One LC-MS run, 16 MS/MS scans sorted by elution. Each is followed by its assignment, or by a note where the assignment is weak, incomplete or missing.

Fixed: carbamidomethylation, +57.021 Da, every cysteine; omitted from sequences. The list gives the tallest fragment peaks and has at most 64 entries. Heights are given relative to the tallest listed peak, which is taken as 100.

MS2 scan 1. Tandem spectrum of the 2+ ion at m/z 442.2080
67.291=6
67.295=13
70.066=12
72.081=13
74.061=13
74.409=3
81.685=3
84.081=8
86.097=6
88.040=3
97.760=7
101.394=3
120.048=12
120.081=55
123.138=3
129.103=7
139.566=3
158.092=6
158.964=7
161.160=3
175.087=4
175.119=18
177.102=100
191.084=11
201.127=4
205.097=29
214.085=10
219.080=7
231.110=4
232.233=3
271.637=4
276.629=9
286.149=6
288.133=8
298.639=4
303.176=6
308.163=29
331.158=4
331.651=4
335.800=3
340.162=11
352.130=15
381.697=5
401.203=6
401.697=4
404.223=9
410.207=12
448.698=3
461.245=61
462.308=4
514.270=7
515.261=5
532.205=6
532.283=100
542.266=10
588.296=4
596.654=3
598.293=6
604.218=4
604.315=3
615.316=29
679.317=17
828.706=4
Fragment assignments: y(1) +R (175.12) | y(2) +Q (303.18) | y(3) +T (404.22) | y(4) +G (461.25) | y(5) +A (532.28) | y(6) +M[Oxidation] (679.32) | y(6)(2+) (340.16) | b(2) +GF (205.10) | b(3) +M[Oxidation] (352.13) | y(1)-NH3 (158.09) | y(2)-NH3 (286.15) | y(5)-H2O (514.27) | y(6)-CH4SO (615.32) | y(6)-CH4SO(2+) (308.16) | y(6)-H2O(2+) (331.16) | y(6)-NH3(2+) (331.65) | b(3)-CH4SO (288.13) | a(2) (177.10) | precursor-CH4SO(2+) (410.21) | internal M[Oxidation]A-CO (191.08) | internal M[Oxidation]A (219.08) | T immonium (74.06) | F immonium (120.08)
Match: GFM[Oxidation]AGTQR
Estimated confidence: 99%
PTMs: oxidation on M3 | Elemental formula: C36H58N12O12S | Error: -0.4 ppm | Bonds covered: 6 of 7 | Protein match: AT-rich interactive domain-containing protein 1B (ARID1B, Q8NFD5) | Residues whose order the peaks leave open: G1-F2

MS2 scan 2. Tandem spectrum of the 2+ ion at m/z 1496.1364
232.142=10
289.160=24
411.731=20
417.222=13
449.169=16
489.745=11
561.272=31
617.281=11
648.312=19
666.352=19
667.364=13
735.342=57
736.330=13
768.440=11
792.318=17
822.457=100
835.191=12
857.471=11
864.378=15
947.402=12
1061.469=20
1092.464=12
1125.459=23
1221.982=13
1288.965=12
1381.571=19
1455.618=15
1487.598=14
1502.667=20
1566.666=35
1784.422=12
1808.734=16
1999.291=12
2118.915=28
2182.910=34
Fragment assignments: y(2) +GR (232.14) | y(3) +G (289.16) | y(4) +Q (417.22) | y(6) +GS (561.27) | y(7) +S (648.31) | y(8) +S (735.34) | y(9) +E (864.38) | y(11) +NM[Oxidation] (1125.46) | y(13) +QQ (1381.57) | y(15) +GQ (1566.67) | y(17) +NQ (1808.73) | y(20) +PYN (2182.91) | y(20)-CH4SO (2118.92) | b(4)-NH3 (449.17) | b(7)-NH3 (792.32) | precursor-NH3(2+) (1487.60)
Match: QSSYSQQPYNNQGQQQNM[Oxidation]ESSGSQGGR
Estimated confidence: 90%
PTMs: oxidation on M18 | Elemental formula: C117H179N41O50S | Error: +4.6 ppm | Bonds covered: 12 of 26 | Protein match: TATA-binding protein-associated factor 2N (TAF15, Q92804) | Residues whose order the peaks leave open: Q1-Q7, P8-N10, N11-Q12, G13-Q14, N17-M18, G22-S23, G26-R27

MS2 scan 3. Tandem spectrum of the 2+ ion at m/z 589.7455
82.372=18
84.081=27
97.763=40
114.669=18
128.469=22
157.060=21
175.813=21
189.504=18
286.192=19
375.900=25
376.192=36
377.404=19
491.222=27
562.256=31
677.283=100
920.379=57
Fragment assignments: y(3) +SNR (376.19) | y(4) +D (491.22) | y(5) +A (562.26) | y(6) +D (677.28) | y(8) +GW (920.38)
Match: NGSGWDADSNR
Estimated confidence: 99%
PTMs: none | Elemental formula: C46H67N17O20 | Error: +1.4 ppm | Bonds covered: 5 of 10 | Protein match: Trinucleotide repeat-containing gene 6C protein (TNRC6C, Q9HCJ0) | Residues whose order the peaks leave open: N1-S3, G4-W5, S9-R11

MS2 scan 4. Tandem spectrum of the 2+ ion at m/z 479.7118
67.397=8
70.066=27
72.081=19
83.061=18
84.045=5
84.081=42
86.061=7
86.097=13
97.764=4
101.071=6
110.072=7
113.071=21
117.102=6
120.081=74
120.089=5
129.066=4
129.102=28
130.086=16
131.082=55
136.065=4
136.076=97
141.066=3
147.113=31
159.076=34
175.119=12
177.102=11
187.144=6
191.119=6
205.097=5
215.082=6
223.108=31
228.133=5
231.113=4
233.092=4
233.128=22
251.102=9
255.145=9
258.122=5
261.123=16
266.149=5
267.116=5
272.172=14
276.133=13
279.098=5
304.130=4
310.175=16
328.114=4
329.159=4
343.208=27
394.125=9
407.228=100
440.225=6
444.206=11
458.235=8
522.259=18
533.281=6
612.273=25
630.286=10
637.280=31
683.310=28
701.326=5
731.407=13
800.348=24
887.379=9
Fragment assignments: y(1) +K (147.11) | y(2) +Y (310.18) | y(3) +P (407.23) | y(4) +D (522.26) | y(5) +D (637.28) | y(6) +Y (800.35) | y(7) +S (887.38) | b(2) +AS (159.08) | y(1)-H2O (129.10) | y(1)-NH3 (130.09) | b(2)-H2O (141.07) | b(3)-H2O (304.13) | a(2) (131.08) | internal SY-CO (223.11) | internal SY-H2O (233.09) | internal PY-CO (233.13) | internal SY (251.10) | internal PY (261.12) | internal YD (279.10) | internal DDP (328.11) | internal YDD (394.13) | P immonium (70.07) | K-NH3 immonium (84.08) | Y immonium (136.08)
Match: ASYDDPYK
Estimated confidence: 99%
PTMs: none | Elemental formula: C43H59N9O16 | Error: +1.1 ppm | Bonds covered: 7 of 7 | Protein match: RNA-binding protein 14 (RBM14, Q96PK6) | Residues whose order the peaks leave open: none

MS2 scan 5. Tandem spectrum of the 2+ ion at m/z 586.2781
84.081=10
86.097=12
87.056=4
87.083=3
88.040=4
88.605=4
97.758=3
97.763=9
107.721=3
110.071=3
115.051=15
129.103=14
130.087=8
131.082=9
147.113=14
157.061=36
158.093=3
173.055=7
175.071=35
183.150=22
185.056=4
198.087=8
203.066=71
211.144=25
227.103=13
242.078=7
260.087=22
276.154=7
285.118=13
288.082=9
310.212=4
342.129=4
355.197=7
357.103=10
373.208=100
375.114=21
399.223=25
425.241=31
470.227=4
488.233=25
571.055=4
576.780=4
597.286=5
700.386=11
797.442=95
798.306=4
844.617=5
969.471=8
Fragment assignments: y(1) +K (147.11) | y(2) +E (276.15) | y(3) +P (373.21) | y(4) +D (488.23) | y(6) +IV (700.39) | y(7) +P (797.44) | y(7)(2+) (399.22) | b(2) +SD (203.07) | b(3) +G (260.09) | b(4) +D (375.11) | y(1)-H2O (129.10) | y(1)-NH3 (130.09) | y(3)-H2O (355.20) | y(4)-H2O (470.23) | b(2)-H2O (185.06) | b(3)-H2O (242.08) | b(4)-H2O (357.10) | a(2) (175.07) | internal DG (173.06) | internal PI-CO (183.15) | internal PI (211.14) | internal PE (227.10) | internal DGD (288.08) | internal PIV (310.21) | internal DPE (342.13) | internal DPIV (425.24) | K-NH3 immonium (84.08) | L/I immonium (86.10) | D immonium (88.04)
Match: SDGDPIVDPEK
Estimated confidence: 99%
PTMs: none | Elemental formula: C49H78N12O21 | Error: +1.0 ppm | Bonds covered: 8 of 10 | Protein match: SWI/SNF complex subunit SMARCC2 (SMARCC2, Q8TAQ2) | Residues whose order the peaks leave open: S1-D2, I6-V7

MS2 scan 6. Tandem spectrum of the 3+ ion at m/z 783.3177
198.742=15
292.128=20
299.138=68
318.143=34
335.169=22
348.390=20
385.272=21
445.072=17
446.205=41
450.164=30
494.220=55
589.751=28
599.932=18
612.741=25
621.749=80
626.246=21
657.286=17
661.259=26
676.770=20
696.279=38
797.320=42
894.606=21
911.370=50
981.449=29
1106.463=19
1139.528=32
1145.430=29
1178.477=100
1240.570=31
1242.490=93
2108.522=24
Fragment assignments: y(4) (494.22) | y(6) +SD (696.28) | y(7) +T (797.32) | y(8) +N (911.37) | y(10) +SM[Oxidation] (1145.43) | y(11) +P (1242.49) | y(11)(2+) (621.75) | b(4) (450.16) | b(6) +PN (661.26) | b(10) (1106.46) | y(11)-CH4SO(2+) (589.75) | y(11)-H2O(2+) (612.74) | y(12)-H2O(2+) (676.77) | internal YQ (292.13) | internal PGY (318.14) | internal PGYQ (446.21)
Match: NSM[Oxidation]TPNPGYQPSM[Oxidation]NTSDMMGR
Estimated confidence: 90%
PTMs: oxidation on M3 and oxidation on M13 | Elemental formula: C92H146N28O36S4 | Error: -1.0 ppm | Bonds covered: 8 of 20 | Protein match: AT-rich interactive domain-containing protein 1A (ARID1A, O14497) | Residues whose order the peaks leave open: N1-T4, P5-N6, P7-Q10, S12-M13, S16-D17, M18-R21

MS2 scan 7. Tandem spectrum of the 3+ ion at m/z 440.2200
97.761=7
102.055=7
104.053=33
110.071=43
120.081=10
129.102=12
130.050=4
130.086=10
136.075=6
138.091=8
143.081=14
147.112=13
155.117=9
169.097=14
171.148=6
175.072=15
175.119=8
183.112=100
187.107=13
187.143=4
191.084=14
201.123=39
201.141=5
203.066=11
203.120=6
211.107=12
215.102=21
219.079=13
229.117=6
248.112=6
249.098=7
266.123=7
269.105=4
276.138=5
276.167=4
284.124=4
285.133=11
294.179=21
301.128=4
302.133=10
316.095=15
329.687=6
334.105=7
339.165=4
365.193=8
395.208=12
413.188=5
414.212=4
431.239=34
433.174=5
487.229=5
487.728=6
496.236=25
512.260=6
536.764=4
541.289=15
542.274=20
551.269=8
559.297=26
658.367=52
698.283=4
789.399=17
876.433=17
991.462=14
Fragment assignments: y(1) +K (147.11) | y(2) +F (294.18) | y(3) +H (431.24) | y(4) +Q (559.30) | y(5) +V (658.37) | y(5)(2+) (329.69) | y(6) +M (789.40) | y(6)(2+) (395.21) | y(7) +S (876.43) | y(8) +D (991.46) | y(8)(2+) (496.24) | b(2) +EV (229.12) | y(1)-H2O (129.10) | y(1)-NH3 (130.09) | y(3)-NH3 (414.21) | y(4)-H2O (541.29) | y(4)-NH3 (542.27) | y(8)-H2O(2+) (487.23) | y(8)-NH3(2+) (487.73) | y(9)-H2O(2+) (536.76) | b(2)-H2O (211.11) | a(1) (102.06) | a(2) (201.12) | internal DS-CO (175.07) | internal VD-CO (187.11) | internal SM-CO (191.08) | internal DS (203.07) | internal VD (215.10) | internal SM (219.08) | internal QH (266.12) | internal VDS-H2O (284.12) | internal HF (285.13) | internal VDS (302.13) | internal DSM-H2O (316.10) | internal DSM (334.11) | internal VQH (365.19) | internal VDSM (433.17) | internal VQHF (512.26) | M immonium (104.05) | H immonium (110.07) | F immonium (120.08)
Match: EVVDSMVQHFK
Estimated confidence: 99%
PTMs: none | Elemental formula: C58H91N15O18S | Error: -0.4 ppm | Bonds covered: 9 of 10 | Protein match: Protein argonaute-3 (AGO3, Q9H9G7) | Residues whose order the peaks leave open: E1-V2

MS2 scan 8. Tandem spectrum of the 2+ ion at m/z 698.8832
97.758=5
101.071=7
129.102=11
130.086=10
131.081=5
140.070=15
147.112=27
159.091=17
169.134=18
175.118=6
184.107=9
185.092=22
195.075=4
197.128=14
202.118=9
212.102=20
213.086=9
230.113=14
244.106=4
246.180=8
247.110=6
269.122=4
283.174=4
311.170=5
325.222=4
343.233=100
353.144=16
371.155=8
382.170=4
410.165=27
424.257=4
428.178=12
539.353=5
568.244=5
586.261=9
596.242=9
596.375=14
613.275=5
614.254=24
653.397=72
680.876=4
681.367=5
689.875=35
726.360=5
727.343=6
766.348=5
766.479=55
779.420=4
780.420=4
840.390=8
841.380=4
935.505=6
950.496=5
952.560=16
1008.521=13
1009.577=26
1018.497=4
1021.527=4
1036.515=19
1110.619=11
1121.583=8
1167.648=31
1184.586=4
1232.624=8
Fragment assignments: y(1) +K (147.11) | y(2) +V (246.18) | y(3) +P (343.23) | y(5) +PV (539.35) | y(6) +G (596.38) | y(7) +G (653.40) | y(8) +I (766.48) | y(9) +W (952.56) | y(10) +G (1009.58) | y(11) +T (1110.62) | y(12) +G (1167.65) | b(2) +QT (230.11) | y(1)-H2O (129.10) | y(1)-NH3 (130.09) | y(3)-H2O (325.22) | b(2)-H2O (212.10) | b(2)-NH3 (213.09) | b(3)-H2O (269.12) | b(4)-NH3 (371.16) | b(5)-NH3 (428.18) | b(6)-H2O (613.28) | b(6)-NH3 (614.25) | b(7)-H2O (726.36) | b(7)-NH3 (727.34) | b(9)-H2O (840.39) | b(9)-NH3 (841.38) | b(11)-H2O (1036.52) | a(1) (101.07) | a(2) (202.12) | precursor-H2O(2+) (689.88) | internal PV-CO (169.13) | internal PV (197.13) | internal GW (244.11) | internal GGPV (311.17) | W immonium (159.09)
Match: QTGTGWIGGPVPVK
Estimated confidence: 99%
PTMs: none | Elemental formula: C64H101N17O18 | Error: +0.6 ppm | Bonds covered: 11 of 13 | Protein match: Trinucleotide repeat-containing gene 6C protein (TNRC6C, Q9HCJ0) | Residues whose order the peaks leave open: Q1-T2, P10-V11

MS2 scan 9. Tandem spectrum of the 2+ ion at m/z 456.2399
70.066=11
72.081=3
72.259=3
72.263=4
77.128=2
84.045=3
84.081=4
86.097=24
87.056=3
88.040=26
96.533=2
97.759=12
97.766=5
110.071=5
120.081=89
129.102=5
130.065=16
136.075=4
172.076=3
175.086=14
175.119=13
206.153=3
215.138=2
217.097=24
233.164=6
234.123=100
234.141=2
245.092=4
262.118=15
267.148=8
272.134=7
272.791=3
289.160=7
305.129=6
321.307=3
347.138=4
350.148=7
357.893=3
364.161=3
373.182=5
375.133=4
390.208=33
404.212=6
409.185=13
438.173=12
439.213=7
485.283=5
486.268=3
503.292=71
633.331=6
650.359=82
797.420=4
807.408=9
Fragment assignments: y(1) +R (175.12) | y(2) +N (289.16) | y(3) +T (390.21) | y(4) +L (503.29) | y(5) +F (650.36) | y(6) +F (797.42) | b(2) +NF (262.12) | b(3) +F (409.19) | y(2)-NH3 (272.13) | y(3)-NH3 (373.18) | y(4)-H2O (485.28) | y(4)-NH3 (486.27) | y(5)-NH3 (633.33) | b(2)-NH3 (245.09) | a(1) (87.06) | a(2) (234.12) | internal LT (215.14) | L/I immonium (86.10) | F immonium (120.08)
Match: NFFLTNR
Estimated confidence: 99%
PTMs: none | Elemental formula: C42H62N12O11 | Error: -0.9 ppm | Bonds covered: 6 of 6 | Protein match: Calpain-2 catalytic subunit (CAPN2, P17655) | Residues whose order the peaks leave open: none

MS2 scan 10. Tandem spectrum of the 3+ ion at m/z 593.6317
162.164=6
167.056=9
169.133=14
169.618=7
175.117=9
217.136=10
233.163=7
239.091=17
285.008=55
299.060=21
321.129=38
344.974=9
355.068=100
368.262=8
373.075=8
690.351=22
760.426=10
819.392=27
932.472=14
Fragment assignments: y(1) +R (175.12) | y(6) (690.35) | y(7) +E (819.39) | y(8) +I (932.47) | a(2) (217.14)
Match: LMAEALAM[Oxidation]IESTQQAR
Estimated confidence: 60%
Runners-up: LM[Oxidation]AEALAMIESTQQAR [30%]
Same sequence; the site is what is uncertain.
Protein match: Protein kinase C theta type (PRKCQ, Q04759)

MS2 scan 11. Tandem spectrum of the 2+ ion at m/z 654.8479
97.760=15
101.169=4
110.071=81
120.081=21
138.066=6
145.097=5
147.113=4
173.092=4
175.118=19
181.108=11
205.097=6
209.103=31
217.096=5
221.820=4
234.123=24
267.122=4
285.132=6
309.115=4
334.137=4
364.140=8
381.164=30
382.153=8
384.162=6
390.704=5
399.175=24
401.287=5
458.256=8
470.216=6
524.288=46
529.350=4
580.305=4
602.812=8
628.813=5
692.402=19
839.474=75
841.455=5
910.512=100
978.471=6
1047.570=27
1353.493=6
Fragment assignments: y(1) +R (175.12) | y(3) +LL (401.29) | y(4) +Q (529.35) | y(5) +Y (692.40) | y(6) +F (839.47) | y(7) +A (910.51) | y(8) +H (1047.57) | y(8)(2+) (524.29) | b(3) +NFH (399.18) | b(4) +A (470.22) | b(3)-H2O (381.16) | b(3)-NH3 (382.15) | a(2) (234.12) | internal HA-CO (181.11) | internal HA (209.10) | internal FH (285.13) | H immonium (110.07) | F immonium (120.08)
Match: NFHAFYQLLR
Estimated confidence: 99%
PTMs: none | Elemental formula: C63H89N17O14 | Error: +2.9 ppm | Bonds covered: 7 of 9 | Protein match: Unconventional myosin-Ig (MYO1G, B0I1T2) | Residues whose order the peaks leave open: N1-F2

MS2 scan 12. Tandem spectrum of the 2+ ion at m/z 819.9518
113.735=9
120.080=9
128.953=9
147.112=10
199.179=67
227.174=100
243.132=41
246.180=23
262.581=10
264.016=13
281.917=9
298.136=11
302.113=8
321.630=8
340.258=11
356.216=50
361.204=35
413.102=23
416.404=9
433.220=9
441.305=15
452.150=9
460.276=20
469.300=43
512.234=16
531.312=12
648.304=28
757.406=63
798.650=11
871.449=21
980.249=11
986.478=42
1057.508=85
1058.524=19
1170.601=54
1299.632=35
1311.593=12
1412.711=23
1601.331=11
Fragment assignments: y(1) +K (147.11) | y(2) +V (246.18) | y(3) +D (361.20) | y(4) +V (460.28) | y(5) +A (531.31) | y(7) +PE (757.41) | y(8) +N (871.45) | y(9) +D (986.48) | y(10) +A (1057.51) | y(11) +I (1170.60) | y(12) +E (1299.63) | y(13) +L (1412.71) | b(2) +LL (227.17) | b(3) +L (340.26) | b(4) +E (469.30) | a(2) (199.18) | a(4) (441.31) | internal LE (243.13) | internal LLE (356.22) | internal PEAVD (512.23)
Match: LLLEIADNPEAVDVK
Estimated confidence: 99%
PTMs: none | Elemental formula: C73H123N17O25 | Error: +0.9 ppm | Bonds covered: 12 of 14 | Protein match: Serine/threonine-protein phosphatase 6 regulatory ankyrin repeat subunit B (ANKRD44, Q8N8A2) | Residues whose order the peaks leave open: P9-E10

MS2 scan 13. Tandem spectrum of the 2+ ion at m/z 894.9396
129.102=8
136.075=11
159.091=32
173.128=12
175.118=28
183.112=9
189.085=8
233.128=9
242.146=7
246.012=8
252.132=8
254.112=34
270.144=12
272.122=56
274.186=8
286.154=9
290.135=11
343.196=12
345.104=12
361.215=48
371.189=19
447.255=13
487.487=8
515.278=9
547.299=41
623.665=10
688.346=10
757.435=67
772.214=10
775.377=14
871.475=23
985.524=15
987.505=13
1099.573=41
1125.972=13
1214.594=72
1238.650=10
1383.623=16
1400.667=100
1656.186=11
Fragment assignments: y(1) +R (175.12) | y(2) +V (274.19) | y(3) +S (361.22) | y(4) +W (547.30) | y(6) +PI (757.44) | y(7) +N (871.48) | y(8) +N (985.52) | y(9) +N (1099.57) | y(10) +D (1214.59) | y(11) +W (1400.67) | b(2) +TS (189.09) | b(3) +T (290.14) | y(11)-NH3 (1383.62) | b(3)-H2O (272.12) | b(4)-H2O (371.19) | internal VW (286.15) | W immonium (159.09)
Match: TSTVWDNNNPIWSVR
Estimated confidence: 99%
PTMs: none | Elemental formula: C79H117N23O25 | Error: +3.1 ppm | Bonds covered: 12 of 14 | Protein match: Perforin-1 (PRF1, P14222) | Residues whose order the peaks leave open: T1-S2, P10-I11

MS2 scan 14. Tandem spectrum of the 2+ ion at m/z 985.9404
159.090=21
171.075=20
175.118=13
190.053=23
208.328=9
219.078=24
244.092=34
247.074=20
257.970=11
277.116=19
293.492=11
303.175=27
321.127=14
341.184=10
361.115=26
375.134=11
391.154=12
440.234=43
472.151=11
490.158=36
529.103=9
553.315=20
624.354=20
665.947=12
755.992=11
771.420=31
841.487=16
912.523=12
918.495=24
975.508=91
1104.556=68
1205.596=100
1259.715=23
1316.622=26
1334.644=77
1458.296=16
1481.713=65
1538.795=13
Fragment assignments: y(1) +R (175.12) | y(2) +Q (303.18) | y(3) +H (440.23) | y(4) +L (553.32) | y(5) +A (624.35) | y(6) +F (771.42) | y(7) +F (918.50) | y(8) +G (975.51) | y(9) +E (1104.56) | y(10) +T (1205.60) | y(11) +E (1334.64) | y(12) +F (1481.71) | b(2) +DM (247.07) | b(3) +N (361.12) | b(4) +E (490.16) | y(11)-H2O (1316.62) | b(4)-H2O (472.15) | a(2) (219.08) | internal NE (244.09) | internal EF (277.12)
Match: DMNEFETEGFFALHQR
Estimated confidence: 99%
PTMs: none | Elemental formula: C87H123N23O28S | Error: +1.7 ppm | Bonds covered: 14 of 15 | Protein match: Protein kinase C theta type (PRKCQ, Q04759) | Residues whose order the peaks leave open: D1-M2

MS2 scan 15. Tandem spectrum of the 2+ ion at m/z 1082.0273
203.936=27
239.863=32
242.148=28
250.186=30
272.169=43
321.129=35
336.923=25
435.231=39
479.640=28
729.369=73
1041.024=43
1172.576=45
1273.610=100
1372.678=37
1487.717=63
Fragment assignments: y(2) +PR (272.17) | y(3) +Y (435.23) | y(5) +FF (729.37) | y(9) (1172.58) | y(10) +T (1273.61) | y(11) +V (1372.68) | y(12) +D (1487.72) | b(2) +QL (242.15)
Match: QLVTSM[Oxidation]DVTETNVFFYPR
Estimated confidence: 90%
PTMs: oxidation on M6 | Elemental formula: C97H147N23O31S | Error: +2.1 ppm | Bonds covered: 8 of 17 | Protein match: Protein transport protein Sec24C (SEC24C, P53992) | Residues whose order the peaks leave open: Q1-L2, V3-M6, E10-V13, P17-R18

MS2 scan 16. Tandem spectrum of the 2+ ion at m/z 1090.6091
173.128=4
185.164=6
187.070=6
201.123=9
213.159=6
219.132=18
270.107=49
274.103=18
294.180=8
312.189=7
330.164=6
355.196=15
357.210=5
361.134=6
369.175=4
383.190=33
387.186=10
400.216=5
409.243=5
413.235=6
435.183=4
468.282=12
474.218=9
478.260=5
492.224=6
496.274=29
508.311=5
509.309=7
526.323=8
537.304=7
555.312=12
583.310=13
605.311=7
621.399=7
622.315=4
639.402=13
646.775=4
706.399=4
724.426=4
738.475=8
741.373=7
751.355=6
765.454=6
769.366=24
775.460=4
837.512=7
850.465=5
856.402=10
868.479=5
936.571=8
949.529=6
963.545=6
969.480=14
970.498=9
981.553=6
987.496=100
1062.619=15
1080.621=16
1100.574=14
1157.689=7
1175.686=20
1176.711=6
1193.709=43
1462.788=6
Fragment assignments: y(2) +SL (219.13) | y(5) +SGE (492.22) | y(6) +L (605.31) | y(10) (987.50) | y(11) +L (1100.57) | b(2) +VI (213.16) | b(4) +GS (357.21) | b(6) +PT (555.31) | b(8) +PL (765.45) | b(11) +TTL (1080.62) | b(12) +L (1193.71) | b(15) +PGD (1462.79) | y(2)-H2O (201.12) | y(3)-H2O (330.16) | y(4)-H2O (387.19) | y(5)-H2O (474.22) | y(10)-H2O (969.48) | b(6)-H2O (537.30) | b(10)-H2O (949.53) | b(11)-H2O (1062.62) | b(12)-H2O (1175.69) | a(2) (185.16) | internal GE (187.07) | internal PGD (270.11) | internal SGE (274.10) | internal TPL-H2O (294.18) | internal TPL (312.19) | internal IGSP (355.20) | internal SGES (361.13) | internal SPTP (383.19) | internal PTPL (409.24) | internal TPLT (413.24) | internal PGDLL (496.27) | internal PLTTL (526.32) | internal PLTTLL (639.40)
Match: VIGSPTPLTTLLPGDLLSGESL
Estimated confidence: 90%
PTMs: none | Elemental formula: C98H166N22O33 | Error: +2.2 ppm | Bonds covered: 10 of 21 | Protein match: Trinucleotide repeat-containing gene 6C protein (TNRC6C, Q9HCJ0) | Residues whose order the peaks leave open: V1-I2, G3-S4, P5-T6, P7-L8, T9-L11, P13-D15, S18-E20, S21-L22

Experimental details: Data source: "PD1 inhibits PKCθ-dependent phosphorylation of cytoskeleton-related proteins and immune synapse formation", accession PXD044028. Material from Homo sapiens was analysed. Recorded for this sample: material: primary CD4 T cells; extract: anti-PKCθ immunoprecipitation. Digest: trypsin.